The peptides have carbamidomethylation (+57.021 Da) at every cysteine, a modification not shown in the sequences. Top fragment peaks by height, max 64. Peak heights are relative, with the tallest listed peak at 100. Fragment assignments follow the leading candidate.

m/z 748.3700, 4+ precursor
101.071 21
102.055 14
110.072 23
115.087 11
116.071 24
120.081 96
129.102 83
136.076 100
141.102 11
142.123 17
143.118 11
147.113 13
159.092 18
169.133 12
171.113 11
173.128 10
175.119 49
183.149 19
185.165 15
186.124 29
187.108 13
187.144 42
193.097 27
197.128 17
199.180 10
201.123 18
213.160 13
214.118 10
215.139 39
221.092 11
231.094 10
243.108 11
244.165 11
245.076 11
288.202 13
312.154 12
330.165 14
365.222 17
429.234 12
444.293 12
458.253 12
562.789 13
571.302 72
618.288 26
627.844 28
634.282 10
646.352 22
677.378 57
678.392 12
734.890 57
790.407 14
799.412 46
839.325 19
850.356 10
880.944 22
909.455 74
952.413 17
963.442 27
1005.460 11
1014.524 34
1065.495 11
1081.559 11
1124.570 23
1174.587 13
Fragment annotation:
| m/z | ion |
|---|---|
| 175.119 | y_1 |
| 288.202 | y_2 |
| 444.293 | y_4 |
| 365.222 | y_6^2 |
| 458.253 | y_8^2 |
| 571.302 | y_10^2 |
| 627.844 | y_11^2 |
| 677.378 | y_12^2 |
| 734.890 | y_13^2 |
| 799.412 | y_14^2 |
| 880.944 | y_15^2 |
| 909.455 | y_16^2 |
| 1014.524 | y_18^2 |
| 215.139 | b_2 |
| 330.165 | b_3 |
| 963.442 | b_9 |
| 1124.570 | y_10-17 |
| 562.789 | y_10-17^2 |
| 790.407 | y_14-18^2 |
| 197.128 | b_2-18 |
| 312.154 | b_3-18 |
| 1065.495 | b_20-17^2 |
| 187.144 | a_2 |
| 143.118 | internal-LG-28 |
| 171.113 | internal-LG |
| 185.165 | internal-VI-28 |
| 193.097 | internal-GY-28 |
| 213.160 | internal-VI |
| 221.092 | internal-GY |
| 245.076 | internal-ED |
| 102.055 | Imm-E |
| 120.081 | Imm-F |
| 136.076 | Imm-Y |
Sequence: ITDGEKFGDPLGYEDVIPEADREGVIR
ID confidence: 90%
Mass error: -5.3 ppm; Matched intensity: 65%; From protein: Integrin alpha-M (ITGAM, P11215); Taxon: Homo sapiens; Residues whose order the peaks leave open: I1-T2, G4-D9, P10-L11, P18-E19, A20-D21, R22-E23, G24-V25

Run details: The sample was sourced from Homo sapiens. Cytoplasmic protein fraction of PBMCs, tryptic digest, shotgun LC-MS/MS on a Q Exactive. Recorded for this sample: material: peripheral blood mononuclear cells; treatment: inflammatory stimulation plus dexamethasone; extract: cytoplasmic proteins. Fragment ions were generated by HCD.